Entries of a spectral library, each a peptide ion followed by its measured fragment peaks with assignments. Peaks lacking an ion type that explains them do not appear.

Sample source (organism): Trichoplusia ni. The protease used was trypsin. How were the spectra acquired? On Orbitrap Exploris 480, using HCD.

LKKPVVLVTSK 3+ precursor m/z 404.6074
129.103 100 y1-H2O
130.087 10 y1-NH3
147.114 27 y1
185.166 19 internal VL-CO
213.161 16 internal VL
216.136 11 y2-H2O
234.146 44 y2
242.188 15 b2
257.200 12 internal KK
296.199 13 internal PVV
325.227 12 internal KPV
335.194 65 y3
370.284 10 b3
416.253 9 y4-H2O
421.773 9 y8²⁺
424.295 10 internal KPVV
434.263 50 y4
453.323 10 internal KKPV
547.348 53 y5
566.406 11 b5
646.417 29 y6
665.472 25 b6
842.539 26 y8
Confidence: confident

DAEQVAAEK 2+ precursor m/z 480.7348
129.103 11 y1-H2O
130.087 7 y1-NH3
143.083 4 internal AA
147.114 19 y1
159.077 100 a2
169.062 4 b2-H2O
173.093 6 internal AE-CO
187.073 46 b2
201.088 9 internal AE
228.136 4 internal QV
240.099 16 internal EQ-H2O
242.152 3 internal VAA
258.110 11 internal EQ
258.146 15 y2-H2O
276.157 16 y2
298.106 4 b3-H2O
314.178 5 y6-H2O²⁺
316.116 9 b3
339.168 11 internal EQV-H2O
347.195 23 y3
357.180 4 internal EQV
418.232 50 y4
428.217 5 internal AEQV
444.174 3 b4
517.301 37 y5
627.348 7 y6-H2O
628.335 23 y6-NH3
645.361 23 y6
756.392 11 y7-H2O
774.404 28 y7
Confidence: confident

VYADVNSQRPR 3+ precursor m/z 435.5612
136.077 79 imm. Y
175.120 5 y1
187.073 3 internal AD
207.114 6 internal YA-CO
214.120 2 internal VN
235.109 4 internal YA
235.145 32 a2
263.141 5 b2
272.173 10 y2
350.137 6 internal YAD
379.208 5 y6²⁺
411.250 2 y3-NH3
420.230 2 y7-NH3²⁺
428.743 56 y7²⁺
477.743 2 y8-NH3²⁺
486.257 18 y8²⁺
512.768 2 y9-H2O²⁺
513.264 4 y9-NH3²⁺
521.776 100 y9²⁺
539.310 2 y4-NH3
594.795 4 y10-NH3²⁺
603.308 63 y10²⁺
626.342 8 y5-NH3
643.369 2 y5
740.386 14 y6-NH3
757.411 4 y6
839.453 3 y7-NH3
954.480 5 y8-NH3
1025.518 2 y9-NH3
Confidence: confident